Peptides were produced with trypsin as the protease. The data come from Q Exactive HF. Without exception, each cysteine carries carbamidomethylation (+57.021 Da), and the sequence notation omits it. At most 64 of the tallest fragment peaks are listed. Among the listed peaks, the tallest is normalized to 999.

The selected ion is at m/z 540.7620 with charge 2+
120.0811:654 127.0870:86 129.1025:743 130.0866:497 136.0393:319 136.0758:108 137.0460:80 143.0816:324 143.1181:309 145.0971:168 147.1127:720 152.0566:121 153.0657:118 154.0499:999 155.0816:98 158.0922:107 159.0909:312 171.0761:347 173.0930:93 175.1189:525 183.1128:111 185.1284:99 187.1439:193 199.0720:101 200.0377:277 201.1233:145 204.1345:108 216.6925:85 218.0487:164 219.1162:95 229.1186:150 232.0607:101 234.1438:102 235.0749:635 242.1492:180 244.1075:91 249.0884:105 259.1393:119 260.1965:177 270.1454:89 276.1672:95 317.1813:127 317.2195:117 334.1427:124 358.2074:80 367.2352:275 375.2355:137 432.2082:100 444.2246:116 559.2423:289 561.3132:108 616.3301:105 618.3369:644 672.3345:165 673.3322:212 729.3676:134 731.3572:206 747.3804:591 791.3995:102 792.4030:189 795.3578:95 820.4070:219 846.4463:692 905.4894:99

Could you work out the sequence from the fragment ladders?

The neutral mass of the precursor (m/z 540.7620, 2+) is 1079.509 Da.

In the y series, reading runs from the C-terminus and begins at water plus a proton (19.018):
y1 175.1189: +156.1011 = R
y2 276.1672: +101.0483 = T
y3 375.2355: +99.0683 = V
y4 561.3132: +186.0777 = W
y5 618.3369: +57.0237 = G
y6 747.3804: +129.0435 = E
y7 846.4463: +99.0659 = V
Mass difference, last y ion to MH+: 234.07 = maybe M(+15.99) + S; order not shown

b series, N-terminal end first, starting from the mass of a proton (1.007):
b2 235.0749: +234.0676 = maybe M(+15.99) + S; order not shown
b3 334.1427: +99.0678 = V

That gives {234.0676}VEGWVTR; these steps do not settle the rest.

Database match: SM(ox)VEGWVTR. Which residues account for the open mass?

SM(ox) accounts for the 234.0676 gap (calc. 234.067).
The whole peptide comes to 1079.507 Da, against 1079.509 measured.

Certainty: very strong, 99%
Ion assignments:
175.12: y1
276.17: y2
375.24: y3
561.31: y4
618.34: y5
747.38: y6
846.45: y7
235.07: b2
334.14: b3
158.09: y1-NH3
259.14: y2-NH3
358.21: y3-NH3
729.37: y6-H2O
171.08: b2-CH4SO
270.15: b3-CH4SO
444.22: GWVT internal
159.09: imm. W